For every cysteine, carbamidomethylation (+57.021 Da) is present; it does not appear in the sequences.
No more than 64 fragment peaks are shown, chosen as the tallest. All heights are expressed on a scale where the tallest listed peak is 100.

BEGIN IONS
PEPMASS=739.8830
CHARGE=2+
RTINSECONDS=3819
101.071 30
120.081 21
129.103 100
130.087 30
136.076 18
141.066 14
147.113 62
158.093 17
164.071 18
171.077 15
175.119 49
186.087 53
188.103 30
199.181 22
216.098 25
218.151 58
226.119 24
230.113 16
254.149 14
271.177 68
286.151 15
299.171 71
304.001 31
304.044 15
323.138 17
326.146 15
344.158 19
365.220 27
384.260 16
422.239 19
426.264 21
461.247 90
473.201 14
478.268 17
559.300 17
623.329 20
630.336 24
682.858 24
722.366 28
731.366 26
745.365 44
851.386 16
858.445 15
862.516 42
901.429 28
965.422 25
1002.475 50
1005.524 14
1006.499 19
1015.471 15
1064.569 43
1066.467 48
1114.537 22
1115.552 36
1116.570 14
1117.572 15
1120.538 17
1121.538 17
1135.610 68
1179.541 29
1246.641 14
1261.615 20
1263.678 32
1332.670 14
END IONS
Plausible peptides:
  NTQASDLREVFAK: high
Calculated monoisotopic mass: 1477.7525 Da; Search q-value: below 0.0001; Species: Helicobacter cinaedi; Stretches of unproven order: S5-D6, L7-E9
Peak assignments: 101.071 immonium Q | 120.081 immonium F | 129.103 y1-H2O | 130.087 y1-NH3 | 147.113 y1 | 188.103 a2 | 216.098 b2 | 218.151 y2 | 326.146 b3-H2O | 344.158 b3 | 365.220 y3 | 559.300 y10-H2O^2 | 623.329 y11-H2O^2 | 682.858 y12^2 | 731.366 parent-NH3^2 | 862.516 y7 | 1015.471 b9 | 1064.569 y9 | 1114.537 b10 | 1135.610 y10 | 1246.641 y11-NH3 | 1261.615 b11 | 1263.678 y11 | 1332.670 b12
Probably mixed in: GGAILTNDEELM[Oxidation]AK (2+, m/z 739.36): 186.087 b3 | 299.171 b4 | 478.268 y4 | 851.386 y7 | 965.422 y8 | 1066.467 y9

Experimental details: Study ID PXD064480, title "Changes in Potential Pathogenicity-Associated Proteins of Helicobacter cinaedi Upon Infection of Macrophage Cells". This sample is of Helicobacter cinaedi CCUG 18818 = ATCC BAA-847 origin. Experimental condition: strain: ATCC BAA-847. enzyme=trypsin. Measured on Q Exactive HF.